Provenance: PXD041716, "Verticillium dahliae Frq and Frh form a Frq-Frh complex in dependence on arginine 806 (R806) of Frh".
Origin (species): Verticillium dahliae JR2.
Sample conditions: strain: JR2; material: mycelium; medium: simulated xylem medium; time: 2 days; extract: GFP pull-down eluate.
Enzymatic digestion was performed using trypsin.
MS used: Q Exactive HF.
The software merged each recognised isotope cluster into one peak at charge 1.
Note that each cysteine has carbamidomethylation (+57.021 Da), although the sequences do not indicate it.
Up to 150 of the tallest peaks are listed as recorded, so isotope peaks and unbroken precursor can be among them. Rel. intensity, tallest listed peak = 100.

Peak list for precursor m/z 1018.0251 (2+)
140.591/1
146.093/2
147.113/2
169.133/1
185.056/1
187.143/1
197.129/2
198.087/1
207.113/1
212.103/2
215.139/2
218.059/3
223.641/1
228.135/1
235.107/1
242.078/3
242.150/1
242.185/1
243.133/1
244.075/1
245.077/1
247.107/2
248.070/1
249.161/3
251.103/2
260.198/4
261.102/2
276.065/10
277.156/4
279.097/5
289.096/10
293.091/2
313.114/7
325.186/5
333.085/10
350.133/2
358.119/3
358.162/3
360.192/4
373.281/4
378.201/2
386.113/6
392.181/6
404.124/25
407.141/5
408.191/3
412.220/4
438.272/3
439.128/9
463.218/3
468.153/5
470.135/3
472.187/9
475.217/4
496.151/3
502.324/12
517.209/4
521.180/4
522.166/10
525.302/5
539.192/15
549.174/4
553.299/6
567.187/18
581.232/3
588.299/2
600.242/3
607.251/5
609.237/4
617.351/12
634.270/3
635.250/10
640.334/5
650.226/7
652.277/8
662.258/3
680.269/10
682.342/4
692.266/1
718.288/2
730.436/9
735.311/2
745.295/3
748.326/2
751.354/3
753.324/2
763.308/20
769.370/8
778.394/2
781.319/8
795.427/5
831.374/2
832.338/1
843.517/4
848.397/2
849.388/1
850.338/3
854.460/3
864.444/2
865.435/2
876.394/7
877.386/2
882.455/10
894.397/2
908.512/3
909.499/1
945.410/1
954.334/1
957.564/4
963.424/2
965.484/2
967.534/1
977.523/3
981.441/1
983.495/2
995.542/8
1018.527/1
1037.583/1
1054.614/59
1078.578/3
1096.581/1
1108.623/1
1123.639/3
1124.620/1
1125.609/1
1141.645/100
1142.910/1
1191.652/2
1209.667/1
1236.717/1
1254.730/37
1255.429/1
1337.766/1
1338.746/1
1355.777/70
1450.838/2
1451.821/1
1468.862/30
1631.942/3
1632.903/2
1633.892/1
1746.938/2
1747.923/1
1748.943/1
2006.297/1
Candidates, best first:
* AGCDYLTISPNLLDELLK [99%]
Mods: only the fixed ones | Cleavages seen: 15 of 17 | Protein: Transaldolase (BJF96_g5255, A0A444RSW9) | Position in protein: 238-255 | Measured neutral mass: 2034.036 Da | Residues the ladder does not order: A1-C3
Identified fragments: 1141.645: y10 | 1355.777: y12 | 1054.614: y9 | 1254.730: y11 | 1468.862: y13 | 404.124: b4 | 763.308: b7-H2O | 567.187: b5 | 539.192: a5 | 502.324: y4 | 617.351: y5 | 289.096: b3 | 276.065: int(CD) | 333.085: int(GCD) | 680.269: b6 | 730.436: y6 | 439.128: int(CDY) | 652.277: a6 | 781.319: b7 | 876.394: b8-H2O | 392.181: int(DYL) | 553.299: int(PNLLD) | 386.113: b4-H2O | 279.097: int(DY) | 325.186: int(PNL) | 260.198: y2 | 843.517: y7 | 682.342: int(PNLLDE) | 277.156: int(YL) | 549.174: b5-H2O | 412.220: int(ISPN) | 957.564: y8 | 373.281: y3 | 360.192: int(YLT-H2O) | 438.272: int(PNLL) | 496.151: int(GCDY) | 358.162: int(LDE) | 662.258: b6-H2O | 249.161: int(YL-CO) | 1123.639: y10-H2O | 218.059: int(GC) | 251.103: int(DY-CO) | 147.113: y1 | 963.424: b9-H2O | 212.103: int(PN) | 261.102: a3 | 378.201: int(YLT) | 1746.938: y15 | 197.129: int(LT-H2O) | 753.324: a7 | 215.139: int(LT) | 894.397: b8 | 1337.766: y12-H2O | 1124.620: y10-NH3 | 1236.717: y11-H2O | 245.077: int(DE) | 1037.583: y9-NH3 | 1338.746: y12-NH3 | 228.135: int(NL) | 187.143: int(LT-CO) | 243.133: int(EL) | 981.441: b9 | 248.070: int(CD-CO) | 242.185: y2-H2O